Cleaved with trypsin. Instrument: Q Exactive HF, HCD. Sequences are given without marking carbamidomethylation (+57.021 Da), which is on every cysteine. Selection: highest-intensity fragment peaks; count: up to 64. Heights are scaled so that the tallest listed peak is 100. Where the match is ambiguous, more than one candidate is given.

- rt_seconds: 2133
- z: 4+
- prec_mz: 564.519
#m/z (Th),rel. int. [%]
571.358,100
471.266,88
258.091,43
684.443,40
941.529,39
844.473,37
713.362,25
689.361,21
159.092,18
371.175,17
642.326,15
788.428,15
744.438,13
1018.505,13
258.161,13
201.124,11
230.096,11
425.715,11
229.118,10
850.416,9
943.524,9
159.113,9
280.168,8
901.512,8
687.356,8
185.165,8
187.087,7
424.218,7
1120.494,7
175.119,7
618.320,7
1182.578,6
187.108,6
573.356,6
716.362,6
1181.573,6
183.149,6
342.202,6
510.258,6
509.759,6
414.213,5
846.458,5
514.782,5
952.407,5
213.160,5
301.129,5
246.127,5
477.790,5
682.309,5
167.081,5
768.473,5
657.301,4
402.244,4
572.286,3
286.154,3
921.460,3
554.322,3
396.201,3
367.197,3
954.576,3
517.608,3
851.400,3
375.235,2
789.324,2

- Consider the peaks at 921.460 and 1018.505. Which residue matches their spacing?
  Observed 97.045, residue mass 97.053, matched to proline (P).

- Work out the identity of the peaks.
  imm W (159.092), a2 (258.161), b2 (286.154), y3 (367.197), y4 (424.218), y8++ (425.715), y10++ (509.759), y10++ isotope (510.258), y6 (642.326), y17+++ (657.301), y7 (713.362), y13++ (716.362), y8 (850.416), y9 (921.460), y10 (1018.505), y11 (1181.573), y11 isotope (1182.578)

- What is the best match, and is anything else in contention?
  VWTNCYHLYPAHAAFGGYK
Match probability: 0.99
Next best: -